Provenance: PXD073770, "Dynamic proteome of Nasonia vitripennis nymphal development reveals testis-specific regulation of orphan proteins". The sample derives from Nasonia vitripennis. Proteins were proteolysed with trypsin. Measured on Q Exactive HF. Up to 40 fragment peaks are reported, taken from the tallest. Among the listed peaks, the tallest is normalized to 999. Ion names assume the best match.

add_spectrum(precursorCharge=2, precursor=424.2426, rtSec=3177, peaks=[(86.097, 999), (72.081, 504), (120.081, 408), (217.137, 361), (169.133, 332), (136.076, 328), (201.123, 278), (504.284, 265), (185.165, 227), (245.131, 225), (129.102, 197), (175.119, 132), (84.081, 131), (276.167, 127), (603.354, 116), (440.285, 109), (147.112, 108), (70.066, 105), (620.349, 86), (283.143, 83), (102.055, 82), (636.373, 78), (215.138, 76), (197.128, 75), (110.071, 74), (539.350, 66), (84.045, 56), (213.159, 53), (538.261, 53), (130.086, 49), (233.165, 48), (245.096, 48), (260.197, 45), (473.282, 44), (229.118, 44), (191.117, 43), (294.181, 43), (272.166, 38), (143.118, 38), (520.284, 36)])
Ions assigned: 147.112 y1; 260.197 y2; 504.284 y4; 603.354 y5; 245.131 b2; 129.102 y1-H2O; 130.086 y1-NH3; 440.285 y4-CH4SO; 217.137 a2; 169.133 int(VP-CO); 197.128 int(VP); 245.096 int(PM[Oxidation]); 70.066 P immonium; 72.081 V immonium; 84.081 K-NH3 immonium; 86.097 L/I immonium
Interpretation: LMVPM[Oxidation]LK - 98%
PTMs: oxidation on M5 | Formula: C38H70N8O9S2 | Theoretical neutral mass: 846.4707 Da | Precursor error: -0.1 ppm | Cleavages seen: 4 of 6 | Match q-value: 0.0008